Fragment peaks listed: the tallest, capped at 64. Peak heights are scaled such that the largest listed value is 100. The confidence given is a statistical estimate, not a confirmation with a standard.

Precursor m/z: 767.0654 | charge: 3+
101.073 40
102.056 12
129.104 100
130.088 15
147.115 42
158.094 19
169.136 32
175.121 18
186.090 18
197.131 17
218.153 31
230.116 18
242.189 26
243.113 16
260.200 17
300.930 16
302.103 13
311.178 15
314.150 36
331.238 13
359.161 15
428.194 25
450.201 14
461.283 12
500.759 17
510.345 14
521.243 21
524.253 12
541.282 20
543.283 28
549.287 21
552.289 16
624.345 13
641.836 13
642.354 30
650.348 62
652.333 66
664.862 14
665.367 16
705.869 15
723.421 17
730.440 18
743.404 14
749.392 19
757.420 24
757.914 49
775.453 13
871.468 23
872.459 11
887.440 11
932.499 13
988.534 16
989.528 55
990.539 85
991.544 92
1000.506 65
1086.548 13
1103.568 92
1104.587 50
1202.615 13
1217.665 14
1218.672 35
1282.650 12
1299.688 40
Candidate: LKDGEVTQEPVNGSN(deam)GYHIIK
Estimated confidence: probable
Competing matches: LKDGEVTQEPVN(deam)GSNGYHIIK - outside chance
The fragments leave the site open.
Theoretical neutral mass: 2298.1492 Da | Precursor mass error: +10.9 ppm | Bond coverage: 14 of 20 | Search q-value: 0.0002 | Protein: Foldase protein PrsA (prsA, A0AAW9K647) | Residues: 205-225
Annotation (first sequence):
101.073 40 Q immonium
102.056 12 E immonium
129.104 100 y1-H2O
130.088 15 y1-NH3
147.115 42 y1
158.094 19 ?
169.136 32 ?
175.121 18 ?
186.090 18 ?
197.131 17 ?
218.153 31 ?
230.116 18 ?
242.189 26 b2
243.113 16 ?
260.200 17 y2
300.930 16 ?
302.103 13 internal DGE
311.178 15 internal PVN
314.150 36 ?
331.238 13 ?
359.161 15 internal TQE
428.194 25 ?
450.201 14 ?
461.283 12 ?
500.759 17 b9^2+
510.345 14 y4
521.243 21 ?
524.253 12 ?
541.282 20 ?
543.283 28 b5
549.287 21 b10^2+
552.289 16 y10^2+
624.345 13 b6-H2O
641.836 13 y12-NH3^2+
642.354 30 b6
650.348 62 y12^2+
652.333 66 ?
664.862 14 ?
665.367 16 ?
705.869 15 y13-H2O^2+
723.421 17 ?
730.440 18 y6
743.404 14 b7
749.392 19 ?
757.420 24 ?
757.914 49 ?
775.453 13 ?
871.468 23 b8
872.459 11 ?
887.440 11 ?
932.499 13 y8
988.534 16 ?
989.528 55 y9
990.539 85 ?
991.544 92 ?
1000.506 65 b9
1086.548 13 y10-NH3
1103.568 92 y10
1104.587 50 ?
1202.615 13 ?
1217.665 14 ?
1218.672 35 ?
1282.650 12 y12-NH3
1299.688 40 y12

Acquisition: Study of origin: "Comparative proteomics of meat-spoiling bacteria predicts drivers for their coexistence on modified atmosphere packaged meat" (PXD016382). Sample conditions: material: bacterial cells; medium: meat simulation medium; time: exponential growth phase. Proteins were subjected to digestion with trypsin. The mass spectrometer used was Q Exactive HF-X, with HCD as the fragmentation method.